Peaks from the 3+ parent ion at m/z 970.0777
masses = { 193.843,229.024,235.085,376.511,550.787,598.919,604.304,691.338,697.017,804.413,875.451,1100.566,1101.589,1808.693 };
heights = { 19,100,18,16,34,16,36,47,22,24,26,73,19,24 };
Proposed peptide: ESYSDSMHSYEEFSEPQALSPTGSSR
ID confidence: low
Measured neutral mass: 2907.211 Da
Labelled peaks: y11^2 = 550.787, y6 = 604.304, y7 = 691.338, y8 = 804.413, y9 = 875.451, y11 = 1100.566, b15 = 1808.693

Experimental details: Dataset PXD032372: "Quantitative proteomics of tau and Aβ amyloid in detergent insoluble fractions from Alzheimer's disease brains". The sample was prepared from Homo sapiens. Recorded for this sample: material: frontal cortex; clinical group: Alzheimer's disease. Protease for the digest: trypsin. Measured on Orbitrap Eclipse (HCD).